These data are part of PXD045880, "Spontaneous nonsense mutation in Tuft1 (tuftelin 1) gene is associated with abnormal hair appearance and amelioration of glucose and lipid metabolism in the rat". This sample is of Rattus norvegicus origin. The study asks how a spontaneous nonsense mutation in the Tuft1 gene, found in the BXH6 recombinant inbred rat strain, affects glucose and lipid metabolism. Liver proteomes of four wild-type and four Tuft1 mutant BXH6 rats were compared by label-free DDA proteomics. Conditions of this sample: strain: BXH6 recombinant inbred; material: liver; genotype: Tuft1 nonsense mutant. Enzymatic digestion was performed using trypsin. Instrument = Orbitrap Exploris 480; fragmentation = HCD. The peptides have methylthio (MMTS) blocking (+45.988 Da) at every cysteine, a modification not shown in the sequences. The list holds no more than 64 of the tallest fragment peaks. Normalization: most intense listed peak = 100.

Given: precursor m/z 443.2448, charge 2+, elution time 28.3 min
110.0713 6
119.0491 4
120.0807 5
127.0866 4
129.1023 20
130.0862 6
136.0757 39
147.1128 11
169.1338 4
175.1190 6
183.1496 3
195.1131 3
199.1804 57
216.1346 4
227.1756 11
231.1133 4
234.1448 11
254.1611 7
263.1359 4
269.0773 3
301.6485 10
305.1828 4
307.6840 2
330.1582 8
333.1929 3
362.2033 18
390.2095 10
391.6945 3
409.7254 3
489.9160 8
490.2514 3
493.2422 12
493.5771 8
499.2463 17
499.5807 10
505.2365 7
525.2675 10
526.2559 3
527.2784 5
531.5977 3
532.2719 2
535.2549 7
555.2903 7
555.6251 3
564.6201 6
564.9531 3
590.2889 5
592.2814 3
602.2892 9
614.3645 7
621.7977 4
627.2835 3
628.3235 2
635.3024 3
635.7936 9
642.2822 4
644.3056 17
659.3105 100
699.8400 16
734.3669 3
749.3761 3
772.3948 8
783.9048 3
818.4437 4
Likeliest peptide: LIGPDSQR, probability 0.99
Formula: C37H64N12O13 | Calculated monoisotopic mass: 884.4716 Da | Error: +3.9 ppm | Intensity explained: 39% | Neutral mass: 884.475 Da | Order not fixed by the main ion series: S6-Q7
Peak annotations: 175.1190 [y1], 199.1804 [a2], 227.1756 [b2], 301.6485 [y5^2+], 330.1582 [y6^2+], 390.2095 [y3], 505.2365 [y4], 602.2892 [y5], 642.2822 [y6-NH3], 659.3105 [y6], 772.3948 [y7]